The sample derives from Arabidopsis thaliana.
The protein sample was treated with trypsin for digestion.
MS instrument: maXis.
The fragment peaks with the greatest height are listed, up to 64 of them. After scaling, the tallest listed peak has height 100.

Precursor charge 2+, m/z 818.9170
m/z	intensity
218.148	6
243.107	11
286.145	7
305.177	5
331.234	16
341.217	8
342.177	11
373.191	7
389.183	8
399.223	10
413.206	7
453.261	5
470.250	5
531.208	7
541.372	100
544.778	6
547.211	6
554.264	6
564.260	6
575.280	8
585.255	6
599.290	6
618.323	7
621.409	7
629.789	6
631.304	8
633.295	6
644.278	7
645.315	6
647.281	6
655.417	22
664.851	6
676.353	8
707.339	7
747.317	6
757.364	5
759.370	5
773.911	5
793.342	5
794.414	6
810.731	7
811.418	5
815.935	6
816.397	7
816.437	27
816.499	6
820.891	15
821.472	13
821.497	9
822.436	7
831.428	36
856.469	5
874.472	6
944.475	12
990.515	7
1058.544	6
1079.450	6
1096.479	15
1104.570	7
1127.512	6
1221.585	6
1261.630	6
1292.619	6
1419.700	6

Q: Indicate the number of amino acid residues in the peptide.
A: It has 14 residues.

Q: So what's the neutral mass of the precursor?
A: The neutral mass is 1635.819 Da, from (m/z − 1.00728) × 2.

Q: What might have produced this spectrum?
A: MKELESIC(triox)NPIIAK
Chance of being right: 90%

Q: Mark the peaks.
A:
y2 218.148
y3 331.234
y5 541.372
y6 655.417
b3 389.183
b5 631.304
b7 831.428
b9 1096.479
b12 1419.700
b9-NH3 1079.450